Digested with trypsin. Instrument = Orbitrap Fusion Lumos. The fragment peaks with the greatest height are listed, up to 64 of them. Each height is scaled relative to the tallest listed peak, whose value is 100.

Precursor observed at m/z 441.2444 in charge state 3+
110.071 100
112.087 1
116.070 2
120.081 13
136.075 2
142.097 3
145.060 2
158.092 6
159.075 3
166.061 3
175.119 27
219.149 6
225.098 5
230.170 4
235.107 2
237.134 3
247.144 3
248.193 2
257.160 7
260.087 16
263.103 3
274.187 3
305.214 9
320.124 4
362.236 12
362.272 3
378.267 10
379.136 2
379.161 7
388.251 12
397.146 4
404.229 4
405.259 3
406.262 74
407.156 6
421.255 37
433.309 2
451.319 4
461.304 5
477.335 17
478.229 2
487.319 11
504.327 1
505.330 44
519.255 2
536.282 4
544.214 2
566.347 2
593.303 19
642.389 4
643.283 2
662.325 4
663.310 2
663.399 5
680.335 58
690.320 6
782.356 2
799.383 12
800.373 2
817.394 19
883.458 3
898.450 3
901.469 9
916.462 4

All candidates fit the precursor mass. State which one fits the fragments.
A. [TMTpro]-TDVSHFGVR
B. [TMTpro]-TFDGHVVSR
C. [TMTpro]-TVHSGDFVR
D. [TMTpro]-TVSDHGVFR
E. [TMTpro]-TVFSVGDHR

C; [TMTpro]-TVHSGDFVR. Matching b and y ions: 4 for A, 3 for B, 12 for C, 7 for D and 5 for E.

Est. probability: 99%
Ion assignments:
* 175.119 = y1
* 274.187 = y2
* 421.255 = y3
* 536.282 = y4
* 593.303 = y5
* 680.335 = y6
* 817.394 = y7
* 916.462 = y8
* 406.262 = b1
* 505.330 = b2
* 642.389 = b3
* 901.469 = b6
* 158.092 = y1-17
* 257.160 = y2-17
* 404.229 = y3-17
* 519.255 = y4-17
* 662.325 = y6-18
* 663.310 = y6-17
* 799.383 = y7-18
* 800.373 = y7-17
* 898.450 = y8-18
* 487.319 = b2-18
* 883.458 = b6-18
* 378.267 = a1
* 477.335 = a2
* 145.060 = internal-SG
* 219.149 = internal-FV-28
* 225.098 = internal-HS
* 235.107 = internal-DF-28
* 237.134 = internal-VH
* 247.144 = internal-FV
* 260.087 = internal-SGD
* 263.103 = internal-DF
* 320.124 = internal-GDF
* 397.146 = internal-HSGD
* 407.156 = internal-SGDF
* 110.071 = H immonium
* 112.087 = R-17 immonium
* 120.081 = F immonium
* 305.214 = intact tag